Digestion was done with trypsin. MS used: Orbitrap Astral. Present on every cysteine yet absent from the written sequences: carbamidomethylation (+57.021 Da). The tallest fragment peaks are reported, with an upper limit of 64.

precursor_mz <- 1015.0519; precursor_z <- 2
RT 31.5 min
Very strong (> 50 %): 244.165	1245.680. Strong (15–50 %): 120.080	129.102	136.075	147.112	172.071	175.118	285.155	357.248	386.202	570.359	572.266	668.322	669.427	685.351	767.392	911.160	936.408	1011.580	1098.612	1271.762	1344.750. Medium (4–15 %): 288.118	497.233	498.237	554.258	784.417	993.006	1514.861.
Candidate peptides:
#1 GNITEGLVFSNEVVGGVIPK	99%
PTMs: none
Molecular formula: C91H149N23O29
Explained intensity: 85%
Bond coverage: 14 of 19
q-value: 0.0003
Measured neutral mass: 2028.089 Da
Order not fixed by the main ion series: G1-N2, N11-V13, G15-V17
Explained peaks: {"imm. F": 120.080, "y1-H2O": 129.102, "y1": 147.112, "b2": 172.071, "y2": 244.165, "b3": 285.155, "TEG internal": 288.118, "y3": 357.248, "b4": 386.202, "b5-H2O": 497.233, "b6-H2O": 554.258, "y6": 570.359, "b6": 572.266, "b7-NH3": 668.322, "y7": 669.427, "b7": 685.351, "b8-NH3": 767.392, "b8": 784.417, "y10": 1011.580, "y11": 1098.612, "y12": 1245.680, "y13": 1344.750, "y15": 1514.861}